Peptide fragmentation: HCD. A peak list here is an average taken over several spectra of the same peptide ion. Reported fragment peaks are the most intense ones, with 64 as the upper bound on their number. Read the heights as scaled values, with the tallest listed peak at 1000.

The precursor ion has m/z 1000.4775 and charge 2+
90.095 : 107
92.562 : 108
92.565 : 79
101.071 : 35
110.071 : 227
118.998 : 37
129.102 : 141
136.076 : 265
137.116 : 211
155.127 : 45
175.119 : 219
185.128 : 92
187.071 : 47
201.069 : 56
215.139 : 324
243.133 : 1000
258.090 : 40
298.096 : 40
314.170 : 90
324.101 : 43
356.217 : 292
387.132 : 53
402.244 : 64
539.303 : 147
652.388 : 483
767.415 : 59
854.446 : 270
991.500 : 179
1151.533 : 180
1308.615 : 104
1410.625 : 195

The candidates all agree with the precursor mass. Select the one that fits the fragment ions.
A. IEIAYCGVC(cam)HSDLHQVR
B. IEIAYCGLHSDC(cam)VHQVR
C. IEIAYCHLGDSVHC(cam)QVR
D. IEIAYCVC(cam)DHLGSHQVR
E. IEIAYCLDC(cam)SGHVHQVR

A
Matched ions (b and y): 11 for A, 6 for B, 5 for C, 6 for D and 6 for E.

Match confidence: very high
Peak assignments: 243.133 b2; 652.388 y5; 215.139 a2; 356.217 b3; 854.446 y7; 136.076 imm(Y); 110.071 imm(H); 175.119 y1; 1410.625 y12; 1151.533 y9; 991.500 y8; 539.303 y4; 185.128 internal IA; 314.170 internal EIA; 402.244 y3; 767.415 y6; 324.101 internal YCG; 298.096 internal C(cam)H; 101.071 imm(Q)